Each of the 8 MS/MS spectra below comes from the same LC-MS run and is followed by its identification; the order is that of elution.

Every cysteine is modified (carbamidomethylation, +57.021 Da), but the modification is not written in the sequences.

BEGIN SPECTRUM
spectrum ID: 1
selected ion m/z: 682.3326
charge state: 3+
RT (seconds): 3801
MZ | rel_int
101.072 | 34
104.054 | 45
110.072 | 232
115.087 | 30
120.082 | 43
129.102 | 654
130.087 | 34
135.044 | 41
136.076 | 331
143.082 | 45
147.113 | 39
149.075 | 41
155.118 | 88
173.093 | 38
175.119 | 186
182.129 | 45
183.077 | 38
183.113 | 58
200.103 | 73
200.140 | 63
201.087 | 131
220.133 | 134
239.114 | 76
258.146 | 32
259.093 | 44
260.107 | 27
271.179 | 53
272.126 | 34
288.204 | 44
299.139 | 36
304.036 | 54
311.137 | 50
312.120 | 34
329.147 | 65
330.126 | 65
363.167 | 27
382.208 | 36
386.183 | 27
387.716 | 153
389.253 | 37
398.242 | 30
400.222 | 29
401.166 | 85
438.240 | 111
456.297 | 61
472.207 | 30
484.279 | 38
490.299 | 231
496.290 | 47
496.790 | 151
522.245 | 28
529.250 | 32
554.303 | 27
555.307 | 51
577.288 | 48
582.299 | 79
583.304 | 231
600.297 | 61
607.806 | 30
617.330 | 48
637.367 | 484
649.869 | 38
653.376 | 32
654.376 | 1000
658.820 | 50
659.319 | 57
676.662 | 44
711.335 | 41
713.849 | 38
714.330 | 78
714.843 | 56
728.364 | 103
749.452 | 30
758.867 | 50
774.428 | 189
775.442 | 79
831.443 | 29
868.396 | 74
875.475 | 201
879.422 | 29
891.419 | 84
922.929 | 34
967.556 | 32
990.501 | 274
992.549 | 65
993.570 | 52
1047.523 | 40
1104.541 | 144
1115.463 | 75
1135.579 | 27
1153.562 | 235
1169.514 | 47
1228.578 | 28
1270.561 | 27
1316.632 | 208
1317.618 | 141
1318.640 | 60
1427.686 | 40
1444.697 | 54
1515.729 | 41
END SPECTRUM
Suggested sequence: KAAEEAQYYDTHFTTLR with an M+1 precursor
How sure: near certain, 99%
Bonds covered: 15 of 16
Annotation:
637.37 y5
136.08 Y immonium
990.50 y8
1153.56 y9
110.07 H immonium
490.30 y4
1316.63 y10
875.48 y7
774.43 y6
175.12 y1
387.72 y6(2+)
201.09 AE internal
438.24 y7(2+)
728.36 b7
401.17 AAEE internal
891.42 b8
714.33 y11-17(2+)
239.11 TH internal
200.10 AQ internal
329.15 EAQ internal
200.14 b2
600.30 b6
183.11 b2-17
659.32 y10(2+) M+1
1444.70 y11
271.18 b3
311.14 EAQ-18 internal
658.82 y10(2+)
577.29 y9(2+)
1169.51 b10
143.08 AA internal
182.13 b2-18
288.20 y2
259.09 EE internal
120.08 F immonium
711.34 b7-17
1515.73 y12
173.09 AE-28 internal
183.08 AE-18 internal
713.85 y11-18(2+)
389.25 y3
382.21 b4-18
101.07 Q immonium
272.13 AAE internal
922.93 y15(2+)
115.09 AA-28 internal
400.22 b4
363.17 AQY internal
386.18 THF internal
1270.56 b11

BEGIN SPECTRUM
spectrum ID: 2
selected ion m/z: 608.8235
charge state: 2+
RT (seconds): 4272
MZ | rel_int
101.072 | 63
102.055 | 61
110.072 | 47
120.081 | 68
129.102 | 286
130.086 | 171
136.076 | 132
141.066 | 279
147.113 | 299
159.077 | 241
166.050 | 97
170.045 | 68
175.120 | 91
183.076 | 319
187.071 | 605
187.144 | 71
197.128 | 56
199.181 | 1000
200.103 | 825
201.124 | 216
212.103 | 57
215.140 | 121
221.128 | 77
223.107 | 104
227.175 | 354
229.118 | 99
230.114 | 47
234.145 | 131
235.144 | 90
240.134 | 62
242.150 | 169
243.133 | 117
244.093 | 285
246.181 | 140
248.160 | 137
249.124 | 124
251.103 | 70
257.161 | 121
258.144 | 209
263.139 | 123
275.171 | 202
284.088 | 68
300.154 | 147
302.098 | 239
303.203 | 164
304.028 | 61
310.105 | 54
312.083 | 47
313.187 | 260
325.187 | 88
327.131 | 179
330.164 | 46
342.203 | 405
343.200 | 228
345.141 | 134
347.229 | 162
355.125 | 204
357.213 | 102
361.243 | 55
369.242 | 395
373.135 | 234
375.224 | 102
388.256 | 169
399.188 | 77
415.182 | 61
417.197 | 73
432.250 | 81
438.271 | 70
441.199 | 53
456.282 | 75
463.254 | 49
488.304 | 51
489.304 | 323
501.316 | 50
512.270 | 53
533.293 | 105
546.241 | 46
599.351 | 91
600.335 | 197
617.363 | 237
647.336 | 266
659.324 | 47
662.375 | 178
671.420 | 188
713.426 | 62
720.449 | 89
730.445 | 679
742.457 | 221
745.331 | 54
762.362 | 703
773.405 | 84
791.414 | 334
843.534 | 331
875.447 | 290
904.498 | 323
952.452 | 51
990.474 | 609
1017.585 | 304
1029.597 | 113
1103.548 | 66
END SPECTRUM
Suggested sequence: LLDIN(deam)NTEGVK
How sure: very likely, 95%
Bonds covered: 10 of 10
Annotation:
199.18 a2
762.36 y7
990.47 y9
342.20 b3
227.18 b2
147.11 y1
875.45 y8
129.10 y1-18
647.34 y6
258.14 y5-18(2+)
327.13 NTE-18 internal
130.09 y1-17
303.20 y3
246.18 y2
345.14 NTE internal
533.29 y5
432.25 y4
1103.55 y10
102.06 E immonium
745.33 y7-17

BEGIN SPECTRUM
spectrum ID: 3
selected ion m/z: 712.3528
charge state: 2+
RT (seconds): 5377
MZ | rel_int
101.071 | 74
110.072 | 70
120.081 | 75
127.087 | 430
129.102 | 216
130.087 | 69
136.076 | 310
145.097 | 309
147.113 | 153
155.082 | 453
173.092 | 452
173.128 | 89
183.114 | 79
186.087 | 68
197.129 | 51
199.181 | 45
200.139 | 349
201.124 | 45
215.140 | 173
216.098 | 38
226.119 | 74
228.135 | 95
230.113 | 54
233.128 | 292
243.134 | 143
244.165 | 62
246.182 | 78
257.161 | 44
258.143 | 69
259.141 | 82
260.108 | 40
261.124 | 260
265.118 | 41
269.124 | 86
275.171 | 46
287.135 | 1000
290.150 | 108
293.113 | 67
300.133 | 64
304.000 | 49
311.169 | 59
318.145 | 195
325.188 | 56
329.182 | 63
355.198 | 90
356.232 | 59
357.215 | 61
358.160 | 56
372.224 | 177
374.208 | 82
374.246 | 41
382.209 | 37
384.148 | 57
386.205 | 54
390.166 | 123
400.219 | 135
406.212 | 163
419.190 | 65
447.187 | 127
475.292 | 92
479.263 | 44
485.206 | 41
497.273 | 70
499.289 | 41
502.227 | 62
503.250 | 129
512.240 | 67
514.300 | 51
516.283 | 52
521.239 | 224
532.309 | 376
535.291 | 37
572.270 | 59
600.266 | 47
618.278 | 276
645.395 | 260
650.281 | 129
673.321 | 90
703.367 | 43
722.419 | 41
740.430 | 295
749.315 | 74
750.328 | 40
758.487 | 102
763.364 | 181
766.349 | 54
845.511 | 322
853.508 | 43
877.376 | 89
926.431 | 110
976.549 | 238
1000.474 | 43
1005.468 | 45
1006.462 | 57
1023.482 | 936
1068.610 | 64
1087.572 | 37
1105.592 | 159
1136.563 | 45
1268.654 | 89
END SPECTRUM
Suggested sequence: TANIPYLEDMQK with an M+1 precursor
How sure: near certain, 99%
Bonds covered: 10 of 11
Annotation:
287.14 b3
1023.48 y8
155.08 b2-18
173.09 b2
200.14 NI-28 internal
136.08 Y immonium
145.10 a2
233.13 PY-28 internal
618.28 PYLED internal
261.12 PY internal
521.24 y4
129.10 y1-18
763.36 y6
372.22 a4
215.14 LE-28 internal
406.21 y3
147.11 y1
243.13 LE internal
400.22 b4
650.28 y5
503.25 PYLE internal
926.43 y7
228.14 NI internal
269.12 b3-18
259.14 a3
374.21 IPY internal
101.07 Q immonium
749.32 PYLEDM internal
497.27 b5
258.14 y2-17
130.09 y1-17
186.09 AN internal
512.24 y8(2+)
1006.46 y8-17
358.16 LED internal
325.19 NIP internal
275.17 y2
1136.56 y9
1005.47 y8-18
257.16 y2-18
479.26 b5-18
260.11 MQ internal
382.21 b4-18

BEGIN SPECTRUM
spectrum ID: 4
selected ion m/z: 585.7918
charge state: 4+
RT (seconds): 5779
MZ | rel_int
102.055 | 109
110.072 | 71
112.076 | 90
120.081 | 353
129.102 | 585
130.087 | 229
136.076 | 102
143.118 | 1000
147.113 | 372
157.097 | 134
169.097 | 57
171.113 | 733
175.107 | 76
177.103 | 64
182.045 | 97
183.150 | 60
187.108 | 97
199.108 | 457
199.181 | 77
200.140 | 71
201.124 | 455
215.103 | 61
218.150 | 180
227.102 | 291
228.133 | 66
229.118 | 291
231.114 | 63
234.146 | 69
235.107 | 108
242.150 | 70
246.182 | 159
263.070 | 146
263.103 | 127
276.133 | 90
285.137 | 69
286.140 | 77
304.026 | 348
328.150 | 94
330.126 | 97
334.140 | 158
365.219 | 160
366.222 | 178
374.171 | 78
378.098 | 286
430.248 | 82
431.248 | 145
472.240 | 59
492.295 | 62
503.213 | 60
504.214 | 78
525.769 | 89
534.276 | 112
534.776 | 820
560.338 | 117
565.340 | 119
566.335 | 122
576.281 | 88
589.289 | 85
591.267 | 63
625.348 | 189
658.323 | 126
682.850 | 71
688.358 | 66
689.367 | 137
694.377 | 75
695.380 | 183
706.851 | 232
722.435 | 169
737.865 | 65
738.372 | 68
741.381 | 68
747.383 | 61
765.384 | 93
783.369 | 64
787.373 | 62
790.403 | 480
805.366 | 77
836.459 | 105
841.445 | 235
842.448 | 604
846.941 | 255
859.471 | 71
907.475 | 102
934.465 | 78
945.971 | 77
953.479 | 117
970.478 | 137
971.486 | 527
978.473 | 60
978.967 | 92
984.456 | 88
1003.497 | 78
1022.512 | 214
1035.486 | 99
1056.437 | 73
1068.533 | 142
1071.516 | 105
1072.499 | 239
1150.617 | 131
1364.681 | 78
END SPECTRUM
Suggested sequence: AVVDDM(ox)ISQDVKDAFEKGEVK with an M+1 precursor
How sure: near certain, 99%
Bonds covered: 13 of 20
Annotation:
143.12 a2
171.11 b2
129.10 y1-18
790.40 y14(2+)
147.11 y1
120.08 F immonium
378.10 DDM(ox) internal
846.94 y15(2+)
130.09 y1-17
1022.51 y9
625.35 y11(2+)
246.18 y2
334.14 DAF internal
1150.62 y10
560.34 y5
102.06 E immonium
836.46 y7
907.48 y8
1035.49 y18(2+)
1364.68 y12
286.14 GEV internal
682.85 y12(2+)
738.37 y13-17(2+)

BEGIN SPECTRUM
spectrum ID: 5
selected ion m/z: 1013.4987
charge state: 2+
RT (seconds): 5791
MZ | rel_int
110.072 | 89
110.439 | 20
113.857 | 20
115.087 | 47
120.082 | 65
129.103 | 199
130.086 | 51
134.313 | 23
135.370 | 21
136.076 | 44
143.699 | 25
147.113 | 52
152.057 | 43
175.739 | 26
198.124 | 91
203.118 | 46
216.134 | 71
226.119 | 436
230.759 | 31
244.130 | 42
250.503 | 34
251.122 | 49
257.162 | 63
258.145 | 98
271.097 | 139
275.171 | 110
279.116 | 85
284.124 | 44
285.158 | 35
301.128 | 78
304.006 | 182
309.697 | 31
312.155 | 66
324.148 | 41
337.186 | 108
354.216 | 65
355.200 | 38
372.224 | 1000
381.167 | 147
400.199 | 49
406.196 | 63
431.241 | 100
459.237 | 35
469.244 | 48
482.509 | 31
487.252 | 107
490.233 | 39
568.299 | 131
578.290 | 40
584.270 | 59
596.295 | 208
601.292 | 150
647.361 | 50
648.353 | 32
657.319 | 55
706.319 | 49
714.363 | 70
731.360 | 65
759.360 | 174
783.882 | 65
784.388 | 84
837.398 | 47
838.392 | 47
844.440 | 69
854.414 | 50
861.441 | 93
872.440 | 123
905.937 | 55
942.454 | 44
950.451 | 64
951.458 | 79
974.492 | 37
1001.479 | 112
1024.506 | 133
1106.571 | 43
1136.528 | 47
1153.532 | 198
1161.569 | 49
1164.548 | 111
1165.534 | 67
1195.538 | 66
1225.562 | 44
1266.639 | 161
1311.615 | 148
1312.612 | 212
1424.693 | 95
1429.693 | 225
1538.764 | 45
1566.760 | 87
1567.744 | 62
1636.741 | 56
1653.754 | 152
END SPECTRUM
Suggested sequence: SKGWHYLEYFINDPQK with an M+1 precursor
How sure: near certain, 99%
Bonds covered: 13 of 15
Annotation:
372.22 y3
226.12 PQ internal
1429.69 y11
1312.61 b10 M+1
596.30 b5
129.10 y1-18
759.36 b6
1266.64 y10
1653.75 b13
601.29 y5
1311.62 b10
381.17 GWH internal
1024.51 y8
568.30 a5
872.44 b7
1001.48 b8
1164.55 b9
275.17 y2
487.25 y4
431.24 a4
258.15 y2-17
1424.69 b11
861.44 y7
198.12 b2-18
110.07 H immonium
1566.76 y12
784.39 y12(2+) M+1
301.13 HY internal
216.13 b2
844.44 a7
120.08 F immonium
731.36 a6
783.88 y12(2+)
354.22 y3-18
257.16 y2-18
406.20 YLE internal
584.27 y5-17
1636.74 b13-17
147.11 y1
130.09 y1-17
469.24 y4-18
1136.53 y9-17
1538.76 b12
136.08 Y immonium
578.29 b5-18
490.23 FIND internal
355.20 y3-17
459.24 b4

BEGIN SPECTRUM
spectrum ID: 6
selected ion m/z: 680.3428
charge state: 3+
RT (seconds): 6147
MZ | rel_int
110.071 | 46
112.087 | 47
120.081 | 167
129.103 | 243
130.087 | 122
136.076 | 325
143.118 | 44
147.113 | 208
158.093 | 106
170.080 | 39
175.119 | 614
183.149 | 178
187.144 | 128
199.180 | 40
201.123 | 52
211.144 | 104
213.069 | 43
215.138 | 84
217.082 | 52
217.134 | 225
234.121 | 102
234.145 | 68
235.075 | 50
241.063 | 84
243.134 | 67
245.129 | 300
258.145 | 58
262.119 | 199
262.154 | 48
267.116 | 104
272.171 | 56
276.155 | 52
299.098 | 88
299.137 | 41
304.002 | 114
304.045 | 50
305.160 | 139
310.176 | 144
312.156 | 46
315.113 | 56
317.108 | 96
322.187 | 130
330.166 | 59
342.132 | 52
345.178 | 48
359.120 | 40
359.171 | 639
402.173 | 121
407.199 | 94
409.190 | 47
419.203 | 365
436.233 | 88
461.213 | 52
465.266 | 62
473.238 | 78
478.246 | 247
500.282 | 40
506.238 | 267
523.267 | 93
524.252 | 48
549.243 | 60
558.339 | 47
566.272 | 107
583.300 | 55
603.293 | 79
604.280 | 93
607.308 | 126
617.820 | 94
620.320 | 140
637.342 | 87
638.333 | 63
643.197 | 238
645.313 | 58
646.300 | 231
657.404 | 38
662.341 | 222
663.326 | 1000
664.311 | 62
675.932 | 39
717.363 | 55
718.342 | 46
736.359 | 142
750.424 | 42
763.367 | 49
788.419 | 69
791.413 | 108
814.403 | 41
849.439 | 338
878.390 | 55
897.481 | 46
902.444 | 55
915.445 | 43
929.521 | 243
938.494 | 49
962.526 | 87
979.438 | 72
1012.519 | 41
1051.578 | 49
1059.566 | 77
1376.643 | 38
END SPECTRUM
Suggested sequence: M(ox)SSDKVVDTPIIESIMEK with an M+1 precursor
How sure: very likely, 90%
Bonds covered: 11 of 17
Annotation:
849.44 y7
129.10 y1-18
147.11 y1
736.36 y6
607.31 y5
130.09 y1-17
407.20 y3
962.53 y8
1059.57 y9
979.44 b9
638.33 y11(2+)
258.15 y2-18
878.39 b8
276.16 y2
235.08 b2
763.37 b7
718.34 y6-18
915.45 b9-64

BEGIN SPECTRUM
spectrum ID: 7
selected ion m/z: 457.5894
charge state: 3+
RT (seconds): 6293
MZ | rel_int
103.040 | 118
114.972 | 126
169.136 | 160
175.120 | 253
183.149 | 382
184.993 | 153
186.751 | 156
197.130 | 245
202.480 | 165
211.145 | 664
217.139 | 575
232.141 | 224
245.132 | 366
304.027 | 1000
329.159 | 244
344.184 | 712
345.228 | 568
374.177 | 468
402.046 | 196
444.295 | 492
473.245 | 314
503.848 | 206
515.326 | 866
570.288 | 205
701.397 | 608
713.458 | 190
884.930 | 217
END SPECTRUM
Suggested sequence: MIEVPVGEAVLGR with an M+1 precursor
How sure: near certain, 99%
Bonds covered: 10 of 12
Annotation:
515.33 y5
701.40 y7
217.14 a2
345.23 y3
444.30 y4
374.18 b3
245.13 b2
473.25 b4
175.12 y1
197.13 VP internal
232.14 y2
570.29 b5
169.14 VP-28 internal

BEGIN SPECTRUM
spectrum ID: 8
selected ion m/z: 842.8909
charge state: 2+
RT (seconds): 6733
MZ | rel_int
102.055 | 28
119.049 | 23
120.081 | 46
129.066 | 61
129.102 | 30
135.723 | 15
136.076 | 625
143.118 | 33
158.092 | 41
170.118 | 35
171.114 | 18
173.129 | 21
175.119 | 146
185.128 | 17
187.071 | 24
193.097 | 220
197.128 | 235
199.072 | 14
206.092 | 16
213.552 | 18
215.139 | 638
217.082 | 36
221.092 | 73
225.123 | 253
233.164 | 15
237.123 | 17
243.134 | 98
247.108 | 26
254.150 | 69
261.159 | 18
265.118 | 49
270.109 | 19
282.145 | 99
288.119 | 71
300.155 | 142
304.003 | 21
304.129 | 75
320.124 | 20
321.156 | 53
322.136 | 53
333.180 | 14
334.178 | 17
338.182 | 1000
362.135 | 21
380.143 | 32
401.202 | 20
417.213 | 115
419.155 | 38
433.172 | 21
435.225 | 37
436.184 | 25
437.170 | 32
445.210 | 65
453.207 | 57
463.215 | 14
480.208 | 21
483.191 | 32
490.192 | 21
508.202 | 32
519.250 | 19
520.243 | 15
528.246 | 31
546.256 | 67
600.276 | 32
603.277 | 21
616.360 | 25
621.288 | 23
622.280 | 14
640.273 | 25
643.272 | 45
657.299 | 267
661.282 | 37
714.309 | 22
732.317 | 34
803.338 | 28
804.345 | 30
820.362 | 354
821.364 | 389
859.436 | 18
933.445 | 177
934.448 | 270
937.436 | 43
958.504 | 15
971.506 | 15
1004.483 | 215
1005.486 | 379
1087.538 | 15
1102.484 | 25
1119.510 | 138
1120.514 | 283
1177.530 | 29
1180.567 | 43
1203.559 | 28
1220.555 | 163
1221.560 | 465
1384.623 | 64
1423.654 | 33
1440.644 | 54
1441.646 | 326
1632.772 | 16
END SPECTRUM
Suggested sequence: EIGYTDALYGFDYR with an M+2 precursor
How sure: near certain, 99%
Bonds covered: 12 of 13
Annotation:
338.18 y2
215.14 a2
136.08 Y immonium
1221.56 y10 M+1
821.36 y6 M+1
1005.49 y8 M+1
820.36 y6
1441.65 y12 M+1
1120.51 y9 M+1
934.45 y7 M+1
657.30 y5
225.12 b2-18
193.10 GY-28 internal
1004.48 y8
933.45 y7
1220.56 y10
175.12 y1
300.16 b3
1119.51 y9
282.15 b3-18
243.13 b2
221.09 GY internal
288.12 TDA internal
546.26 b5-18
445.21 b4-18
453.21 y3
1440.64 y12
321.16 y2-17
265.12 YT internal
120.08 F immonium
158.09 y1-17
661.28 b6-18
435.23 a4
217.08 TD internal
732.32 b7-18
143.12 IG-28 internal
380.14 YTD internal
483.19 YGFD internal
600.28 y4
437.17 GYTD internal
804.35 y6-17 M+1
102.06 a1
803.34 y6-17
247.11 YT-18 internal
436.18 y3-17
640.27 y5-17
1102.48 y9-17
187.07 DA internal
362.14 YTD-18 internal
401.20 TDAL internal
320.12 GFD internal
270.11 TDA-18 internal
171.11 IG internal
334.18 IGY internal
185.13 AL internal
237.12 YT-28 internal
199.07 TD-18 internal
463.22 b4

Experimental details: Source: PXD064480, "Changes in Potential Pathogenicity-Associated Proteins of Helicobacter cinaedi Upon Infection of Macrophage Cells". Material from Helicobacter cinaedi CCUG 18818 = ATCC BAA-847 was analysed. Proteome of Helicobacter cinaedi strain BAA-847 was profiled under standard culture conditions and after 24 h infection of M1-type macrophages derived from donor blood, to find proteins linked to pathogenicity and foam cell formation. Enzyme used for proteolysis: trypsin. Measurements were performed with Q Exactive HF as the instrument.